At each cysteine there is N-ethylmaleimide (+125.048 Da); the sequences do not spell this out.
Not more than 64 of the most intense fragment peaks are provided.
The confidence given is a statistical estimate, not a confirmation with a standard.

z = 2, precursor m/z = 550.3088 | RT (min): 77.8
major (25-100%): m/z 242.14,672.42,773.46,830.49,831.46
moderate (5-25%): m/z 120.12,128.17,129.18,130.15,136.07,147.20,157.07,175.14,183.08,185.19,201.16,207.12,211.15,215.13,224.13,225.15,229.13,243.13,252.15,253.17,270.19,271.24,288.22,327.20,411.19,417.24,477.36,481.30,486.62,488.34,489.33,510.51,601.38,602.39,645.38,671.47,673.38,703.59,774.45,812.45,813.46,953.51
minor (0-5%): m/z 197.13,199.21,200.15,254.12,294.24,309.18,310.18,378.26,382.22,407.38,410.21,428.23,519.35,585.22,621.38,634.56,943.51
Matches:
* [+42.0106]-NLGTALAELR (confidence 0.80)
Ion assignments: a(1) (129.18) | b(1) (157.07) | y(1) (175.14) | a(2) (242.14) | b(2)-H2O (252.15) | b(2) (270.19) | y(2) (288.22) | b(3)-H2O (309.18) | b(3)-NH3 (310.18) | b(3) (327.20) | b(4)-H2O (410.21) | b(4)-NH3 (411.19) | y(3) (417.24) | b(4) (428.23) | b(5)-H2O (481.30) | y(4) (488.34) | y(4) isotope (489.33) | y(5) (601.38) | y(5) isotope (602.39) | y(6) (672.42) | y(6) isotope (673.38) | y(7) (773.46) | y(7) isotope (774.45) | b(8) (812.45) | y(8) (830.49) | y(8) isotope (831.46) | y(9) (943.51)

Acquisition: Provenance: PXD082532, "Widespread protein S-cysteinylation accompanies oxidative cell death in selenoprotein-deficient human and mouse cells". Species listed for the study: Homo sapiens and Mus musculus. Sample details: extract: in-gel tryptic digest. Cleaved with trypsin. Instrument: Orbitrap Fusion Lumos (fragmentation by HCD). Fragments were measured at unit resolution, so match them within 0.5 m/z.